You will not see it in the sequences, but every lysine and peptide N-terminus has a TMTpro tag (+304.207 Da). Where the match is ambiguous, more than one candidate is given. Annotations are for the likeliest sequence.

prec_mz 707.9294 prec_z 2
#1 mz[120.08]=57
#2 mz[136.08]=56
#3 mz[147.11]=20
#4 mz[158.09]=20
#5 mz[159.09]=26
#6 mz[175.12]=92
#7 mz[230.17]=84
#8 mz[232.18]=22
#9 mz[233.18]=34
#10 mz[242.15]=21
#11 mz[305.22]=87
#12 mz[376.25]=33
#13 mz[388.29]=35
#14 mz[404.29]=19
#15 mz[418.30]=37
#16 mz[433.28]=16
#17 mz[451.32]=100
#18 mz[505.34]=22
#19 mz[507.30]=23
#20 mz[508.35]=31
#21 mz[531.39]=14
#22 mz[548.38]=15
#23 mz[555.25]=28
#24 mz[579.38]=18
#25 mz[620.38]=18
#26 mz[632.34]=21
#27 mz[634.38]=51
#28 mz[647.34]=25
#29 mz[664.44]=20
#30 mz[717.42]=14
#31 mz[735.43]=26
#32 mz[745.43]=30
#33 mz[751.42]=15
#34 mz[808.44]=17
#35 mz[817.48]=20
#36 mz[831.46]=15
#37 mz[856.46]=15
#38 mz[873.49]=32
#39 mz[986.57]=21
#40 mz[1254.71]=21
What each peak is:
ion	m/z
y1 +K	451.32
y2 +G	508.35
y4 +GV	664.44
b1 +A	376.25
b2 +M	507.30
b3 +L	620.38
b4 +M	751.42
b5 +G	808.44
tag ion	305.22
Interpretation: AMLMGVGK (99%)
Molecular formula: C50[13C]14H113N11[15N]4O15S2; Calculated mass: 1413.8333 Da; Mass error: +7.7 ppm; Cleavages seen: 7 of 7; Species: Mus musculus

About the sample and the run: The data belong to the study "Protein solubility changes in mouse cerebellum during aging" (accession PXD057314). The analysed material came from Mus musculus. Conditions of this sample: run type: fraction series; material: cerebellum; fraction: 42. Protein digestion was performed with trypsin. Acquisition: HCD on Orbitrap Exploris 480.